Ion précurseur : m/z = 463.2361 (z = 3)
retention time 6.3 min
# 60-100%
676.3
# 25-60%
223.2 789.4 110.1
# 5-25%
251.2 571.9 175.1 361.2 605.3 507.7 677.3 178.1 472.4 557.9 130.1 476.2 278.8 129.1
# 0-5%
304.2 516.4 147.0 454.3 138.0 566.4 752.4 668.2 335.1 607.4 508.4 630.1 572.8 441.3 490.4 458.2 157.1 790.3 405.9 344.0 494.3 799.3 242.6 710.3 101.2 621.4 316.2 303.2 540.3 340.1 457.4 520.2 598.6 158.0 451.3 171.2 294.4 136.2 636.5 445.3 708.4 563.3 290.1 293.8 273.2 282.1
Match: RRQDEEEAQVK (confidence 99%)
Calculated monoisotopic mass: 1386.6852 Da
Error: +0.9 ppm
Explained intensity: 22%
Backbone bonds with an ion: 6 of 10
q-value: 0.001
Protein match: mRNA export factor GLE1 (GLE1, Q53GS7)
Protein positions: 337-347
Organism: Homo sapiens
Order taken from the database: D4-E7
Assigned peaks:
130.1,y1-17
147.0,y1
157.1,b2(2+)
223.2,y4(2+)
441.3,b3
472.4,b7(2+)
507.7,b8(2+)
571.9,b9(2+)

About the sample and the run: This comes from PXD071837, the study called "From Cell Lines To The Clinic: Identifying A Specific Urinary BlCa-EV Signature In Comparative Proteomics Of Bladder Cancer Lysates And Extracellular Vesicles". Sampled organism(s): Homo sapiens. Proteolysis was carried out with trypsin. Measured on Orbitrap Eclipse (HCD). Fragment masses are of low resolution, good to about 0.5 m/z.